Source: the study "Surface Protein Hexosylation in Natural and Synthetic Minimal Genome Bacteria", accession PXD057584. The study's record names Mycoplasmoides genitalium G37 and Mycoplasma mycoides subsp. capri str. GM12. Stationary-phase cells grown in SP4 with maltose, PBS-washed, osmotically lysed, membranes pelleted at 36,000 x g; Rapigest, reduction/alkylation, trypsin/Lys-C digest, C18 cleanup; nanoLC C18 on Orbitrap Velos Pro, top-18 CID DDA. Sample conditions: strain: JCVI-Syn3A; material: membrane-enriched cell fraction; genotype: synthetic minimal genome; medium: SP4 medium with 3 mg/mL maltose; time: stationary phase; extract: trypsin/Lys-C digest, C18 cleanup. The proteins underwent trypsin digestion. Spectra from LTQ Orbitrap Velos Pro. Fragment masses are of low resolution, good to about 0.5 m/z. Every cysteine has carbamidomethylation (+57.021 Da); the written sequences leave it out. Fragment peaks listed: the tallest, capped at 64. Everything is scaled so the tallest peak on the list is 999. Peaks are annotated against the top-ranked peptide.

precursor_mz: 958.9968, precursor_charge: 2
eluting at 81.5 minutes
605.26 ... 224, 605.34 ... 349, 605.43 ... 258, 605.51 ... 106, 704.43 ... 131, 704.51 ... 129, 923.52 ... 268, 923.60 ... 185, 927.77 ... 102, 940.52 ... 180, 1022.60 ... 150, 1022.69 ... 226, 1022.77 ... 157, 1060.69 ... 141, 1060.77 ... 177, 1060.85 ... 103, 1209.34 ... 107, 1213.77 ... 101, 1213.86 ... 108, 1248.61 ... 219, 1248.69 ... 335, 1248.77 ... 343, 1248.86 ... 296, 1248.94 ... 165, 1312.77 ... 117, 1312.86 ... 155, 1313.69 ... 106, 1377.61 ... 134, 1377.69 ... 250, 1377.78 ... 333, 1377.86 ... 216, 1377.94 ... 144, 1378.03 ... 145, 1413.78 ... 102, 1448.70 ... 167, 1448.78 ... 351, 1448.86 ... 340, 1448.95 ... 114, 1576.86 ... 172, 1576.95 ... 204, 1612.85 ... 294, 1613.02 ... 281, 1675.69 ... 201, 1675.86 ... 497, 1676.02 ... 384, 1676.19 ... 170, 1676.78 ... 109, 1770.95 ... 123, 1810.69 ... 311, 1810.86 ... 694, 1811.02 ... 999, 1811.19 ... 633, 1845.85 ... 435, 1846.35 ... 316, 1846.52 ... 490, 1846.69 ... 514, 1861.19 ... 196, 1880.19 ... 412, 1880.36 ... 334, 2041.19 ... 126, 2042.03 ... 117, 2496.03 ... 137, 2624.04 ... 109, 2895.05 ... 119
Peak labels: y15 (1675.86), y13 (1448.78), y5 (605.34), y11 (1248.77), y12 (1377.78), y14 (1576.95), y9 (1060.77), b12 (1312.86), y6 (704.43), b16 (1770.95), b11 (1213.86), b12 M+1 (1313.69), b13 (1413.78)
Proposed peptide: LQVQAESTENLVTEIDK
Estimated probability: 90%
Modified residues: none
Elemental formula: C81H137N21O32
Monoisotopic mass: 1915.9739 Da
Error: +2.7 ppm
Observed mass: 1915.979 Da
Residues the ladder does not order: L1-Q2, S7-T8, E9-L11, E14-D16